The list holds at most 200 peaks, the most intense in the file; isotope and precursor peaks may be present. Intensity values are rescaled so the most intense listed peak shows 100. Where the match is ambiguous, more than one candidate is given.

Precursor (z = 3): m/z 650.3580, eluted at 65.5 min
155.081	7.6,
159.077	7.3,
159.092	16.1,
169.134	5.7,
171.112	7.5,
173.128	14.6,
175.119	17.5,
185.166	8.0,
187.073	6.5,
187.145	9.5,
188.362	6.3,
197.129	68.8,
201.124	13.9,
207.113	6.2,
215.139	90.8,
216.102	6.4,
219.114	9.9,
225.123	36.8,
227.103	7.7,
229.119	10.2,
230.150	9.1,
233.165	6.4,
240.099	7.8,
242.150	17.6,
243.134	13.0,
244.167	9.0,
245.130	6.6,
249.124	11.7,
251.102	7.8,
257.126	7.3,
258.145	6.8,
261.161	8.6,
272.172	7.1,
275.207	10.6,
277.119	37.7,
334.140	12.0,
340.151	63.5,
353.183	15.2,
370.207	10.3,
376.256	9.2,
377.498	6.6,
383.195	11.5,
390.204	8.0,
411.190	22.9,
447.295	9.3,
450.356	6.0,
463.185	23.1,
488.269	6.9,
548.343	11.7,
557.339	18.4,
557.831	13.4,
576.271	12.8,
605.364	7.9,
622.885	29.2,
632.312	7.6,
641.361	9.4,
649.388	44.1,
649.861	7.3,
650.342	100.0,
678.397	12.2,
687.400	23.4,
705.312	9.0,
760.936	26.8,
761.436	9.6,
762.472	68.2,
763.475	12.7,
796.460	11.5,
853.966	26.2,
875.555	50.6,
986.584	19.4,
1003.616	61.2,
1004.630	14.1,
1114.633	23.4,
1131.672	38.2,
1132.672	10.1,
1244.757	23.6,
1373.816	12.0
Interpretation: EIDAFELQQILTTATKK
Confidence: 0.99
Mods: none
Share of listed intensity explained: 67%
Bond coverage: 13 of 16
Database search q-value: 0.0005
Fragment annotation: y2 = 275.207 | y3 = 376.256 | y4 = 447.295 | y5 = 548.343 | y7 = 762.472 | y8 = 875.555 | y9 = 1003.616 | y10 = 1131.672 | y11 = 1244.757 | y11++ = 622.885 | y12 = 1373.816 | y12++ = 687.400 | y13++ = 760.936 | y14++ = 796.460 | y15++ = 853.966 | b2 = 243.134 | b5 = 576.271 | b6 = 705.312 | y9-NH3 = 986.584 | y10-NH3 = 1114.633 | y10-H2O++ = 557.339 | y10-NH3++ = 557.831 | y12-H2O++ = 678.397 | b2-H2O = 225.123 | b3-H2O = 340.151 | b4-H2O = 411.190 | a2 = 215.139 | internal DA-CO = 159.077 | internal DA = 187.073 | internal ID-CO = 201.124 | internal AF = 219.114 | internal ID = 229.119 | internal TK = 230.150 | internal LQ = 242.150 | internal FE-CO = 249.124 | internal QQ = 257.126 | internal FE = 277.119 | internal DAF = 334.140 | internal LQQ = 370.207 | internal FEL = 390.204 | internal DAFE = 463.185 | y13++ isotope = 761.436 | y7 isotope = 763.475 | y10 isotope = 1132.672

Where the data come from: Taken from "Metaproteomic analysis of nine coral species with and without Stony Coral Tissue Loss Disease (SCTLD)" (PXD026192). Sample details: organism: Pseudodiploria clivosa; material: coral nubbin (tissue with skeleton). The proteins had been digested by trypsin. The instrument in this experiment was Orbitrap Fusion Lumos.